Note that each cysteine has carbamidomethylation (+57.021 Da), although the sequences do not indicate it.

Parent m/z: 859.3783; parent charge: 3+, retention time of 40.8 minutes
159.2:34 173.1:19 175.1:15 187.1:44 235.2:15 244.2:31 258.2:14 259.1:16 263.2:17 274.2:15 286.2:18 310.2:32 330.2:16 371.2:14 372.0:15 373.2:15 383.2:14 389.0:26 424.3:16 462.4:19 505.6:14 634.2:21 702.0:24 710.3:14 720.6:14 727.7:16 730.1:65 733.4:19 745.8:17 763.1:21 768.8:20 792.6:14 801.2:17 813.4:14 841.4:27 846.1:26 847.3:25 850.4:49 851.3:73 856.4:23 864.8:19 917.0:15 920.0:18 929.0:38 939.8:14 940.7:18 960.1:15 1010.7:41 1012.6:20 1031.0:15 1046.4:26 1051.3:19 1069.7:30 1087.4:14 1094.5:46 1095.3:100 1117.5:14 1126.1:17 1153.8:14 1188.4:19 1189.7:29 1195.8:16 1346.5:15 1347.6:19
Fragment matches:
y2	310.2
y5	710.3
y8	1051.3
y13(2+)	801.2
y14(2+)	864.8
y15(2+)	929.0
y16(2+)	1010.7
y17(2+)	1046.4
y18(2+)	1094.5
y18(3+)	730.1
y20(2+)	1195.8
b2	187.1
b3	274.2
b4	389.0
b13(2+)	727.7
b4-H2O	371.2
a2	159.2
Potential peptides:
1. GESDPAYQQYQ[+0.9840]DAANNLREDYK (0.45)
2. GESDPAYQQ[+0.9840]YQDAANNLREDYK (0.20)
3. GESDPAYQQYQDAAN[+0.9840]NLREDYK (0.15)
4. GESDPAYQ[+0.9840]QYQDAANNLREDYK (0.10)
Positional isomers that this scan does not fully resolve.
From protein: Protein disulfide-isomerase A4 (PDIA4, P13667); Residues: 314-335; Taxon: Homo sapiens

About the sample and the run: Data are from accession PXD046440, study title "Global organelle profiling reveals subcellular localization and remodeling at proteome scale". Organisms in this study: Homo sapiens and Human coronavirus OC43. Sample conditions: strain: HEK293; material: cells. Digestion protease: trypsin. Acquisition details: instrument Orbitrap Fusion Lumos, fragmentation HCD. The fragment scans are low resolution (about ±0.5 m/z).